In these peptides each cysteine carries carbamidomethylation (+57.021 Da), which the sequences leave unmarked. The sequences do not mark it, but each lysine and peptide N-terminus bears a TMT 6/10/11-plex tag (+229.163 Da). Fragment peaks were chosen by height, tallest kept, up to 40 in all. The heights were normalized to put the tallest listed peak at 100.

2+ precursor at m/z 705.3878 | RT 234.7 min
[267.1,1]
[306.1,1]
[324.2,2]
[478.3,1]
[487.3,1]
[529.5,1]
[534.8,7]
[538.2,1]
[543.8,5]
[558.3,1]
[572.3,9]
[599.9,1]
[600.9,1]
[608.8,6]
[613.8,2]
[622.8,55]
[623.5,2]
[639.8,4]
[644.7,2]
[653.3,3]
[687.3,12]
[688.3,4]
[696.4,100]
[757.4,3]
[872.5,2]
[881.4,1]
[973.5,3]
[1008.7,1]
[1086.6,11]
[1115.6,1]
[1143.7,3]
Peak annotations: {"y2": 267.1, "y3": 324.2, "y6": 653.3, "precursor-H2O++": 696.4, "b5": 757.4, "b6": 872.5, "b7": 973.5, "b8": 1086.6, "b9": 1143.7}
Candidate: TVVDIDTLGTF (near certain, 99%)
Elemental formula: C61[13C]4H105N12[15N]O21
Precursor mass error: -3.0 ppm
Bonds covered: 5 of 10
Neutral mass: 1408.761 Da
Stretches of unproven order: T1-I5, T10-F11

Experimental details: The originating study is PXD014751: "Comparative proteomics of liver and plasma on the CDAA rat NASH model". Sampled organism(s): Rattus norvegicus. The sample: strain: Han Wistar (RjHan:WI); time: 12 weeks on diet; diet: CDAA and CSAA animals mixed in one TMT plex. Digest: trypsin. Recorded with CID fragmentation (instrument: Orbitrap Fusion Lumos). Fragments were measured at unit resolution, so match them within 0.5 m/z.